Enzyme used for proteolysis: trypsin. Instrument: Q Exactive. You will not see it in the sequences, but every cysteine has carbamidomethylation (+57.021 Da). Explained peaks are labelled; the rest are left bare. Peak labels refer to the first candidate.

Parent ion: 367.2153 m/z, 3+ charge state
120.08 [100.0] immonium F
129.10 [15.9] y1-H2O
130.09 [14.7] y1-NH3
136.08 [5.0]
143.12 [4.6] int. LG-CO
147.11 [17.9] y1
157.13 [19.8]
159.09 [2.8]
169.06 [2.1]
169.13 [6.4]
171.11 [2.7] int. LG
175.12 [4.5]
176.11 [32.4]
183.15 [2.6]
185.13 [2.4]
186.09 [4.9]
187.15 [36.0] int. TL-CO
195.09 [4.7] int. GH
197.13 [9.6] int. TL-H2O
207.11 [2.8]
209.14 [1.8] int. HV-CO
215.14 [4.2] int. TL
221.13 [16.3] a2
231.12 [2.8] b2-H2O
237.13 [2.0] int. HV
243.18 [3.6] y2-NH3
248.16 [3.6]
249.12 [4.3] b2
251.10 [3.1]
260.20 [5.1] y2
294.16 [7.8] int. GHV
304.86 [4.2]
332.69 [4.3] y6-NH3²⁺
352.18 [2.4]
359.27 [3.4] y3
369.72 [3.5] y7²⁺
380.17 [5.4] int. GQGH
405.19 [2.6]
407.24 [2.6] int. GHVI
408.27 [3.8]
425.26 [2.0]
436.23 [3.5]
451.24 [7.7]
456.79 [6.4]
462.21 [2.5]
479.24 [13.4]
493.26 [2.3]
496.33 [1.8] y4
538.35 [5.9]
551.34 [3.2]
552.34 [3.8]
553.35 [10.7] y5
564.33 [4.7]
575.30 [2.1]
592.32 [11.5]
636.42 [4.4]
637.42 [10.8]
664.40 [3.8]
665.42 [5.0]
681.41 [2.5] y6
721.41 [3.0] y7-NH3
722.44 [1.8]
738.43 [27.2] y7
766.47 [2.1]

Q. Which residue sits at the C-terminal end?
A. Lysine [K].

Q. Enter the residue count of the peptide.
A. It contains 10 residues.

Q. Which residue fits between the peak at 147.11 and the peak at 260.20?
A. With a residue mass of 113.08, leucine or isoleucine (L/I) matches the gap of 113.09.

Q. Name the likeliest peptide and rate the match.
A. FTLGQGHVIK
Match probability: 99%

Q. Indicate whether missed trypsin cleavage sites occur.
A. It has none.